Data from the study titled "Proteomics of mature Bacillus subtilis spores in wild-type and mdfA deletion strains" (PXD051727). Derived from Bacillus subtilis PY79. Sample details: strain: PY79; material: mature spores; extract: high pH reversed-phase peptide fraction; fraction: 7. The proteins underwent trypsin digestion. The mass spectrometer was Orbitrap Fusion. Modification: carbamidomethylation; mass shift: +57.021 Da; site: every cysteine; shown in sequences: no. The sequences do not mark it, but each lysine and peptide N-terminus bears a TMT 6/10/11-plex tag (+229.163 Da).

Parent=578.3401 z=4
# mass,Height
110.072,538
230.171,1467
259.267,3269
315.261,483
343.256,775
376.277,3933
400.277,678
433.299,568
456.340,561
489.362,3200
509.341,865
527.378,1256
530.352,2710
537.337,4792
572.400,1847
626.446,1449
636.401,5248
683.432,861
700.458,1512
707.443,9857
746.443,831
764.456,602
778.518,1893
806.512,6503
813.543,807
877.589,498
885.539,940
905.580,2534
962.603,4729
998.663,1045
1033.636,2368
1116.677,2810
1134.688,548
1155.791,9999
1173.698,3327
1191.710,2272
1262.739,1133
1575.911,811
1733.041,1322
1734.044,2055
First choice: GLHVAVVGATGAVGQQM[Oxidation]LK - very strong
Calculated monoisotopic mass: 2309.3295 Da
Explained intensity: 70%
Cleavages seen: 14 of 18
From protein: Aspartate-semialdehyde dehydrogenase (asd, Q04797)
Protein positions: 4-22
Species: Bacillus subtilis
Observed mass: 2309.331 Da
Residues whose order the peaks leave open: G1-L2, V13-Q15, Q16-M17
Peak identities: 110.072 = immonium H, 230.171 = cleaved tag, 376.277 = y1, 400.277 = b2, 489.362 = y2, 509.341 = a3, 537.337 = b3, 572.400 = y3-64, 636.401 = b4, 700.458 = y4-64, 707.443 = b5, 746.443 = y4-18, 764.456 = y4, 778.518 = a6, 806.512 = b6, 877.589 = a7, 885.539 = y6-64, 905.580 = b7, 962.603 = b8, 1033.636 = b9, 1116.677 = b10-18, 1134.688 = b10, 1173.698 = b11-18, 1191.710 = b11, 1262.739 = b12